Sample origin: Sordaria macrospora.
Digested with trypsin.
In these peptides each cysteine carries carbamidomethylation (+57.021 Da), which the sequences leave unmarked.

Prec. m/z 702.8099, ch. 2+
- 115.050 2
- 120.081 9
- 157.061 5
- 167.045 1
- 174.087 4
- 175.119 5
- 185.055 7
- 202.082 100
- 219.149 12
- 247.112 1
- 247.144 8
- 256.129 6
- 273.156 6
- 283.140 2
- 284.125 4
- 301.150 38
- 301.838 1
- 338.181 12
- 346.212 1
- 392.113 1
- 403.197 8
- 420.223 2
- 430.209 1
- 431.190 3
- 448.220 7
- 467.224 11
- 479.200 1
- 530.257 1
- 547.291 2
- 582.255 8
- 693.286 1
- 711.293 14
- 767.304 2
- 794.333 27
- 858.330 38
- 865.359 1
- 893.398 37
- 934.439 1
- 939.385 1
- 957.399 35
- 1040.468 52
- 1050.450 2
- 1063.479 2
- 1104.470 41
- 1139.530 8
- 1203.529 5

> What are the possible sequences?
SNVFVM[Oxidation]EDEYR
Reliability: 0.99

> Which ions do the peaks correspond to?
b2+ (202.08); y8-CH4SO+ (1040.47); y8+ (1104.47); y6+ (858.33); b3+ (301.15); y7-CH4SO+ (893.40); y7+ (957.40); y6-CH4SO+ (794.33); y5+ (711.29); internal-VF-CO (219.15); y2+ (338.18); y3+ (467.22); immonium F (120.08); internal-VF (247.14); y4+ (582.26); y9-CH4SO+ (1139.53); b2-NH3+ (185.06); b4+ (448.22); a3+ (273.16); y9+ (1203.53); y1+ (175.12); a2+ (174.09); b3-NH3+ (284.13); b4-NH3+ (431.19); a4+ (420.22); b3-H2O+ (283.14); b5+ (547.29); y7-H2O+ (939.39); b4-H2O+ (430.21); y5-H2O+ (693.29); internal-VM[Oxidation] (247.11); y7++ (479.20); b5-NH3+ (530.26); internal-VFV (346.21); internal-M[Oxidation]ED (392.11)

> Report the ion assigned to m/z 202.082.
At m/z 202.082 the ion is b2+, which denotes the first 2 residues (SN), charge 1+.

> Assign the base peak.
m/z 202.082 is assigned as b2+, that is, the first 2 residues (SN), charge 1+.

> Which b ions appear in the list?
b2, b3, b4 and b5.

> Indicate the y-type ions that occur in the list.
y1, y2, y3, y4, y5, y6, y7, y8 and y9.